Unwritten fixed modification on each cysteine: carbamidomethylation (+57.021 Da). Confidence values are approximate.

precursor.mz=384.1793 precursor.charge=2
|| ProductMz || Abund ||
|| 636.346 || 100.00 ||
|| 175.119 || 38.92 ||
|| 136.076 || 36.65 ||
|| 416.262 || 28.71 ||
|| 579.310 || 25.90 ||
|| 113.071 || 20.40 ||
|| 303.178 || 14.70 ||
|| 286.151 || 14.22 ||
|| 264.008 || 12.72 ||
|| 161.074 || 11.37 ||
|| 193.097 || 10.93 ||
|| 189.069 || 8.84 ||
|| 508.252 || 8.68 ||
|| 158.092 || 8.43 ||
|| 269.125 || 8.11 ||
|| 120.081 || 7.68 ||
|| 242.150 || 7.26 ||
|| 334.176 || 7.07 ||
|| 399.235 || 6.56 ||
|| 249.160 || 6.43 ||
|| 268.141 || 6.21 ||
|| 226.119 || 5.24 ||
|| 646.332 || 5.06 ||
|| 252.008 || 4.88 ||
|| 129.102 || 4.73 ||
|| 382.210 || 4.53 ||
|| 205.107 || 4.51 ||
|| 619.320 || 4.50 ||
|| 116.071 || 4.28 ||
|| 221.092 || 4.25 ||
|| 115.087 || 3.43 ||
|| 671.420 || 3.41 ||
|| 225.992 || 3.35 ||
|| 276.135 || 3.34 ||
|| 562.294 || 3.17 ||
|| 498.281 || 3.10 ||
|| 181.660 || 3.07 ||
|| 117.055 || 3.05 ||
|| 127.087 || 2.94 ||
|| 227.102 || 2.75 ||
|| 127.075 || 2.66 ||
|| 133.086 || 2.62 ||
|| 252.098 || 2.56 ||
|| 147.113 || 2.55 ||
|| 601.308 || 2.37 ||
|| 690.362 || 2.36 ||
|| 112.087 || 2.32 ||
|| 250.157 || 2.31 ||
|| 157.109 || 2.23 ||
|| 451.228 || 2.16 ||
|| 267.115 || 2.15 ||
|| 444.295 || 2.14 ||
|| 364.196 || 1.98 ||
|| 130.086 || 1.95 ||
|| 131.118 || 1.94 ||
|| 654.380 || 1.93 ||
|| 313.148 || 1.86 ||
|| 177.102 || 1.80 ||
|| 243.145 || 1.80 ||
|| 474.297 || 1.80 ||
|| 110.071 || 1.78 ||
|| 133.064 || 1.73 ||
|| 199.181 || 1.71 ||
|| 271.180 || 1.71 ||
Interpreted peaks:
| m/z | ion |
|---|---|
| 175.119 | y1 |
| 451.228 | y3 |
| 508.252 | y4 |
| 189.069 | b2 |
| 157.109 | y1-H2O |
| 158.092 | y1-NH3 |
| 286.151 | y2-H2O |
| 161.074 | a2 |
| 112.087 | immonium R-NH3 |
| 120.081 | immonium F |
First choice: GMAGFER
Conf.: 90%
Molecular formula: C32H50N10O10S
Matched intensity: 20%
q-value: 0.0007
Taxon: Mycobacterium tuberculosis
Precursor neutral mass: 766.344 Da
Order taken from the database: G1-M2, F5-E6

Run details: Species of origin: Mycobacterium tuberculosis H37Rv. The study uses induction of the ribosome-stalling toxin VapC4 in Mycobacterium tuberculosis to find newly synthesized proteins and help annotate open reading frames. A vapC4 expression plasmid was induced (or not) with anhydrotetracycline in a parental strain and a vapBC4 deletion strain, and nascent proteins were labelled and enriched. Proteolytic enzyme: trypsin. Acquisition was done on Orbitrap Eclipse.